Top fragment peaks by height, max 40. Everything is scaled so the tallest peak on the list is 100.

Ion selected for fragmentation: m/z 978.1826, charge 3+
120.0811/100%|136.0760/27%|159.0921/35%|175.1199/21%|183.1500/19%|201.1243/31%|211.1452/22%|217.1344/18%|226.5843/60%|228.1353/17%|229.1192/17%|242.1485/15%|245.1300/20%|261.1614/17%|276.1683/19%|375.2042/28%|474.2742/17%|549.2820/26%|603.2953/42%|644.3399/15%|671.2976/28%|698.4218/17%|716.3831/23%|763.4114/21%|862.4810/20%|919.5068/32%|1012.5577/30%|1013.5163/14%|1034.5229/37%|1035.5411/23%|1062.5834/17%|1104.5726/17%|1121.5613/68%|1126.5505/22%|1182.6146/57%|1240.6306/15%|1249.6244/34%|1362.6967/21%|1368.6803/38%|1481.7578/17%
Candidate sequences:
1. DLEQNAVLNELIFALQSN(deam)GVTLYGGPR (0.90)
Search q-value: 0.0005; Order not shown by the fragments: D1-L2, E3-A6, V7-E10, L11-A14, T21-L22, Y23-P26
Explained peaks:
immonium F	120.08
immonium Y	136.08
y1	175.12
a2	201.12
internal-LN	228.14
b2	229.12
internal-LQ	242.15
internal-IF	261.16
y5	549.28
b6	671.30
y7	763.41
y8	862.48
y9	919.51
y10	1034.52
y11	1121.56
b10	1126.55
y12	1249.62
y13	1362.70
b13-18	1481.76

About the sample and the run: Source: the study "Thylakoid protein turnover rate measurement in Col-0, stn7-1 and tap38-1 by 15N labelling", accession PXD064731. Source species: Arabidopsis thaliana. The sample: strain: Col-0; genotype: wild type; treatment: 15N metabolic labelling. Digestion was done with trypsin. Fragmentation: HCD; instrument: Orbitrap Exploris 240.